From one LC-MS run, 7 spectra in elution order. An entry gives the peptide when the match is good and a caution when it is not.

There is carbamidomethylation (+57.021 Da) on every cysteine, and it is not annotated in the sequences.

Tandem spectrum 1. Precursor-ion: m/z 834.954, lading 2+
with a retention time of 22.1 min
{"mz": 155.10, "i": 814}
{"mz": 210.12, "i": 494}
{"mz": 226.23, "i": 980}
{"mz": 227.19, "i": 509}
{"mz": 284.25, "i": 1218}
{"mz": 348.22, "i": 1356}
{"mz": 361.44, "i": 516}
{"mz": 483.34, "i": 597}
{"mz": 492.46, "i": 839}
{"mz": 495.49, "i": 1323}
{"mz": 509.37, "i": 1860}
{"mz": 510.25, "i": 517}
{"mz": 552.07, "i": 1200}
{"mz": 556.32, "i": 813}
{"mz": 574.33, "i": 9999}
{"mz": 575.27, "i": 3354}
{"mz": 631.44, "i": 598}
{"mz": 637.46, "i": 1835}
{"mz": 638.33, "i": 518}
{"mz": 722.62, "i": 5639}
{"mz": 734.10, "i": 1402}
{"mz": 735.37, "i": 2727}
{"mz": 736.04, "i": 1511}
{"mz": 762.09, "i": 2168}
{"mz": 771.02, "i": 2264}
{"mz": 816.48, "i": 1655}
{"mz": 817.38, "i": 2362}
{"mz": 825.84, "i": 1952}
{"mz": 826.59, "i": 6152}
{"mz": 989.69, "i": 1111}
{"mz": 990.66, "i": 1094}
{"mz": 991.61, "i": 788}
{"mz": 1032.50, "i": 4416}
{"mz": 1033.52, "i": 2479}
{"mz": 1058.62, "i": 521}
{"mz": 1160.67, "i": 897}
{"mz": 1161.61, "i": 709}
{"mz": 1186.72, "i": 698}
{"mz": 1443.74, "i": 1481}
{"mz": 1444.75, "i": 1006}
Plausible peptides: not identified

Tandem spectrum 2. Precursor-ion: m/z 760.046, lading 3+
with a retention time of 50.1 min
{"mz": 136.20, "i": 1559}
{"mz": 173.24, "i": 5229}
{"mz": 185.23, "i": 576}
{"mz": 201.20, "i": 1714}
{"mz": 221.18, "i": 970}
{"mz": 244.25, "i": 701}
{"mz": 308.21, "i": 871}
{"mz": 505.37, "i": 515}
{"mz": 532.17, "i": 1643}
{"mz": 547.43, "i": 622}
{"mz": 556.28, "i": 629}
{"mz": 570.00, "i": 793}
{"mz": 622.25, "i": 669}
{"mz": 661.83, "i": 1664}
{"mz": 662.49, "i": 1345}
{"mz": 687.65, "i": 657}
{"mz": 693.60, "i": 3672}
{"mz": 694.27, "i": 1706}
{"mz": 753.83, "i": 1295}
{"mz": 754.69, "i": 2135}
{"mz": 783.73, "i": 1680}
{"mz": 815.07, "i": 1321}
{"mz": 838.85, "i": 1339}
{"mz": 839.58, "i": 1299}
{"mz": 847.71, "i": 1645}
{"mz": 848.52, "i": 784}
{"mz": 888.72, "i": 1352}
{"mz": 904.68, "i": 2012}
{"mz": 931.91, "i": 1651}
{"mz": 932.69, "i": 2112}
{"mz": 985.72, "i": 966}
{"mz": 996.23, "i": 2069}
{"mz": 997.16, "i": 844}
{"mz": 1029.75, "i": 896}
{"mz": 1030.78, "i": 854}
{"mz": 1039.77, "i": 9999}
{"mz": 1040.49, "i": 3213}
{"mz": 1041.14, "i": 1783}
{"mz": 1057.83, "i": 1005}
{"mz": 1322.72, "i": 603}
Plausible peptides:
1. YGSYLQN[+0.9840]EPSPLHTTTIVEK - 80%
2. YGSYLQ[+0.9840]NEPSPLHTTTIVEK - 15%
Interpreted peaks (top candidate):
570.00 → y10 2+
1322.72 → y12
661.83 → y12 2+
783.73 → y14 2+
847.71 → y15 2+
904.68 → y16 2+
1029.75 → y18 2+
221.18 → b2
308.21 → b3
838.85 → y15-H2O 2+
694.27 → b6-H2O
556.28 → a5
136.20 → imm(Y)

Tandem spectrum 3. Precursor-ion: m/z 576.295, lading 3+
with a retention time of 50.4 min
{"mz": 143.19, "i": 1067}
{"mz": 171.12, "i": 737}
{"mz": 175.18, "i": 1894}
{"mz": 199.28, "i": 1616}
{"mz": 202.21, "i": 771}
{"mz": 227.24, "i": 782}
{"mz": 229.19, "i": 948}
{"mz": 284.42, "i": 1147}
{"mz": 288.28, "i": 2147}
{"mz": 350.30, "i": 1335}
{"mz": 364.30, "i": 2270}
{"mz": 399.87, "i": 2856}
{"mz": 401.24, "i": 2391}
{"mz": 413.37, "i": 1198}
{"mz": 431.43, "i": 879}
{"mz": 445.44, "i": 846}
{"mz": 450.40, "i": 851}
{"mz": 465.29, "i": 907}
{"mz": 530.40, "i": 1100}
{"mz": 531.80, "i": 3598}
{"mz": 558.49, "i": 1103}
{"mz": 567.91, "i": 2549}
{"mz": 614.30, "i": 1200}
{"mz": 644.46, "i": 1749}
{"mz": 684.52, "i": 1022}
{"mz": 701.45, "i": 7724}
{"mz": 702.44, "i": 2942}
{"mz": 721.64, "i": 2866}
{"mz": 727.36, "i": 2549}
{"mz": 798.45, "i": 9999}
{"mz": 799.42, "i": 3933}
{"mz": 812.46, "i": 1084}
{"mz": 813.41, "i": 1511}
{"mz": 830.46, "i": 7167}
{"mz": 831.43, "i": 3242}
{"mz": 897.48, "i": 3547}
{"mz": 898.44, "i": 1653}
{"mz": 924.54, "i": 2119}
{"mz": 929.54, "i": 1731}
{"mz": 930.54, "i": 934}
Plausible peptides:
1. [+42.0106]-NEGRDLAVEGNEIIR - 75%
Interpreted peaks:
175.18 → y1
288.28 → y2
401.24 → y3
530.40 → y4
644.46 → y5
701.45 → y6
830.46 → y7
929.54 → y8
465.29 → y8 2+
721.64 → y13 2+
614.30 → b5
727.36 → b6
364.30 → b6 2+
798.45 → b7
399.87 → b7 2+
897.48 → b8
812.46 → y7-H2O
813.41 → y7-NH3
702.44 → y6 13C
799.42 → b7 13C
831.43 → y7 13C
898.44 → b8 13C
930.54 → y8 13C

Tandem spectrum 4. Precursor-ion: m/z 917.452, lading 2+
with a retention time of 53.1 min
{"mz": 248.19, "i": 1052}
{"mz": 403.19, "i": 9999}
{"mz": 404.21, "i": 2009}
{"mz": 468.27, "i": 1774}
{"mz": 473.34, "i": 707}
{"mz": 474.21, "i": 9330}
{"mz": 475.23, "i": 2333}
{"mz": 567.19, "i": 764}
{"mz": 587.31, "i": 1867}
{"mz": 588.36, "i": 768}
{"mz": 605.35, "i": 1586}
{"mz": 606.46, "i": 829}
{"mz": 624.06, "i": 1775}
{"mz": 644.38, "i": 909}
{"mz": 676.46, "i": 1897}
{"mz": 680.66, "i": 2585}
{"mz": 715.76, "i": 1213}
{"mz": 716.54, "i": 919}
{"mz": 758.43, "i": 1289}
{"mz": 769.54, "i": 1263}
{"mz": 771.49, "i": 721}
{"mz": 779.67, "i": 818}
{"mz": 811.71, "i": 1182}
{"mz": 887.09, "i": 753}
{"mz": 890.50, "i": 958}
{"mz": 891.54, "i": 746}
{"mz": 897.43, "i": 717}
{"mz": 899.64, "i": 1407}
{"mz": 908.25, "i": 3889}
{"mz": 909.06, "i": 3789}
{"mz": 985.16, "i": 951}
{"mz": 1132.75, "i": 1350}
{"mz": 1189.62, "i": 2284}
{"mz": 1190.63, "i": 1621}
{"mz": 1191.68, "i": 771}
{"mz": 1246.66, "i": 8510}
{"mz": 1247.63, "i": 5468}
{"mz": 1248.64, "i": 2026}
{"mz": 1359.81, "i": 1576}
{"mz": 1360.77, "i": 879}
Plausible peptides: unidentified

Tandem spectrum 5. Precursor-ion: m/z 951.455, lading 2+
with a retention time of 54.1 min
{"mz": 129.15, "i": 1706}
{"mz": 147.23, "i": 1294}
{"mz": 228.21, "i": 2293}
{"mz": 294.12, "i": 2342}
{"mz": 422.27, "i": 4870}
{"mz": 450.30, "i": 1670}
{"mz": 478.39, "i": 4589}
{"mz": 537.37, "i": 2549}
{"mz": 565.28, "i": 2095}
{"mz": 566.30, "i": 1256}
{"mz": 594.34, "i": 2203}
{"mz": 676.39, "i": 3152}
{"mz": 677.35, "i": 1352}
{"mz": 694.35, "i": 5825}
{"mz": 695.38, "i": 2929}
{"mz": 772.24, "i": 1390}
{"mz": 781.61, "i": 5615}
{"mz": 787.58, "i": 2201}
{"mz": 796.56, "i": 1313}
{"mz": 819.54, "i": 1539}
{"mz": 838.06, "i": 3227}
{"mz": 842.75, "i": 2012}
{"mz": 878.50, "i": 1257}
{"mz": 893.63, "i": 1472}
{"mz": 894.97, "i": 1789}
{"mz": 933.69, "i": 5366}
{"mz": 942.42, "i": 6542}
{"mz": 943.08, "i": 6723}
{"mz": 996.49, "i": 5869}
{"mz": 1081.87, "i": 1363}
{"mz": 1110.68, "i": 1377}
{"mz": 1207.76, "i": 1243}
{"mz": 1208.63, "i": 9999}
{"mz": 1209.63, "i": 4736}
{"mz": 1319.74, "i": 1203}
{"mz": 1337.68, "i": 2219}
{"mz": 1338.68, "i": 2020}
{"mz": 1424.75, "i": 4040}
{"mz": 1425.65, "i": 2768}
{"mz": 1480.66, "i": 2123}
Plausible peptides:
1. LNLHSEPDGPFTGN[+0.9840]GAFK - 99%
Order not shown by the fragments: P7-D8, G9-F11, G15-A16
Interpreted peaks:
147.23 → y1
294.12 → y2
422.27 → y4
537.37 → y5
594.34 → y6
695.38 → y7
996.49 → y10
1208.63 → y12
1337.68 → y13
1424.75 → y14
781.61 → y15 2+
838.06 → y16 2+
894.97 → y17 2+
228.21 → b2
478.39 → b4
565.28 → b5
694.35 → b6
1207.76 → b11
1480.66 → b14
129.15 → y1-H2O
676.39 → b6-H2O
450.30 → a4
878.50 → a8
942.42 → precursor-H2O 2+
1209.63 → y12 13C
1338.68 → y13 13C
1425.65 → y14 13C

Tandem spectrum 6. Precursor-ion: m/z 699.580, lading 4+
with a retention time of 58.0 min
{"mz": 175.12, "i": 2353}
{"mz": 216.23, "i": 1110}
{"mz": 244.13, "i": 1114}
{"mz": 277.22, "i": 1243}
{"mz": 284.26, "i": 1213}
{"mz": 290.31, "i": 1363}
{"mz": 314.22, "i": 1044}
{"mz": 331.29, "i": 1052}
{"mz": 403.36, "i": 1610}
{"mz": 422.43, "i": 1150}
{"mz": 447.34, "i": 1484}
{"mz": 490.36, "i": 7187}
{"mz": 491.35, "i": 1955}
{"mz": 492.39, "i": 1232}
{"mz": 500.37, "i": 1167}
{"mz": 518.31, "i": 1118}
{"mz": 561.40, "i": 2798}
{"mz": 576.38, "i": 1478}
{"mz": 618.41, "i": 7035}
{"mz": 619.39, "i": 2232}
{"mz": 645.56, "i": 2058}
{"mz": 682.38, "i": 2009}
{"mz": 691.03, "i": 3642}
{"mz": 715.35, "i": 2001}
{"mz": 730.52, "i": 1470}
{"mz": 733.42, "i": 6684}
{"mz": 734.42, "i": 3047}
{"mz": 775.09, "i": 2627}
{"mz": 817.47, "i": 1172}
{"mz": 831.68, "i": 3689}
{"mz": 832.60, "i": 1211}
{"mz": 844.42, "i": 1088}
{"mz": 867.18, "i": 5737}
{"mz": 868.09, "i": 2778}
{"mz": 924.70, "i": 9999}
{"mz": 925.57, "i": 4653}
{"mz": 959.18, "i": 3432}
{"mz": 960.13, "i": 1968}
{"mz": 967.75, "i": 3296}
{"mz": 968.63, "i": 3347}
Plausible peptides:
1. IGIAHSPAW[+15.9949]FEAHDLADSQDGASIDR - 45%
2. IGIAHSPAWFEAH[+15.9949]DLADSQDGASIDR - 15%
3. IGIAHSP[+15.9949]AWFEAHDLADSQDGASIDR - 5%
Interpreted peaks (top candidate):
175.12 → y1
403.36 → y3
490.36 → y4
561.40 → y5
618.41 → y6
733.42 → y7
284.26 → b3
775.09 → b14 2+
831.68 → b15 2+
867.18 → b16 2+
924.70 → b17 2+
967.75 → b18 2+
715.35 → y7-H2O
844.42 → y8-NH3
959.18 → b18-H2O 2+
290.31 → y2 or b6 2+
491.35 → y4 13C
619.39 → y6 13C
734.42 → y7 13C

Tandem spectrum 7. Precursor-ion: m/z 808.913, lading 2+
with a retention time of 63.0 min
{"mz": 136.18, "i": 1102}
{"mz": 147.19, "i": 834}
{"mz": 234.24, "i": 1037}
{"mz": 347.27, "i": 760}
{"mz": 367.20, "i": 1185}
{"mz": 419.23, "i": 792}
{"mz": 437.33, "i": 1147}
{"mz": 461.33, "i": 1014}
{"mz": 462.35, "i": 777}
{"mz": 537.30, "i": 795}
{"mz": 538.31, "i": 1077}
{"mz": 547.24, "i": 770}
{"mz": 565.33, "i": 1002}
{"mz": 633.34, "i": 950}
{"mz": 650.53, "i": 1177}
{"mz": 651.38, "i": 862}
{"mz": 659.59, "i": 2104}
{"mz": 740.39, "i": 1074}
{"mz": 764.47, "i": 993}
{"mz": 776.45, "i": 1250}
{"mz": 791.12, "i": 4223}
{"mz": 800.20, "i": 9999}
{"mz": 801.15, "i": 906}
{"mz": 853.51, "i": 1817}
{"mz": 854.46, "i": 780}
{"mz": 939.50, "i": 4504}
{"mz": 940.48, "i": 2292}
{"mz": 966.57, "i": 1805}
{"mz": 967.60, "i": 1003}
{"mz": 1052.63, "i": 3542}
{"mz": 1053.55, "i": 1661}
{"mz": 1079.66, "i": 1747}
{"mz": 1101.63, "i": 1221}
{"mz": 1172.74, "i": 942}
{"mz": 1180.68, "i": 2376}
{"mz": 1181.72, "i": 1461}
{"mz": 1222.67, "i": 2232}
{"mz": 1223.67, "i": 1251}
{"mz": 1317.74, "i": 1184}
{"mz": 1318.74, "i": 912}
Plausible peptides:
1. [+42.0106]-EQHTLIIYDDLSK - 70%
Interpreted peaks:
147.19 → y1
234.24 → y2
347.27 → y3
462.35 → y4
740.39 → y6
853.51 → y7
966.57 → y8
1079.66 → y9
1180.68 → y10
1317.74 → y11
659.59 → y11 2+
437.33 → b3
538.31 → b4
651.38 → b5
764.47 → b6
650.53 → y11-H2O 2+
419.23 → b3-H2O
633.34 → b5-H2O
800.20 → precursor-H2O 2+
136.18 → imm(Y)
854.46 → y7 13C
967.60 → y8 13C
1181.72 → y10 13C
1318.74 → y11 13C

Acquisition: The sample originates from Arabidopsis thaliana. Affinity purification-mass spectrometry was used to identify proteins interacting with the Arabidopsis histone H3K4 methyltransferase SDG2 and the COMPASS-like subunit S2Lb. Immunoprecipitates from myc-SDG2 and S2Lb-GFP expressing seedlings were compared with wild-type seedling controls across biological replicates. Conditions of this sample: material: seedlings; time: 10 days old. Digestion: trypsin. Recorded on Orbitrap Fusion. Fragment m/z values are accurate only to about 0.5.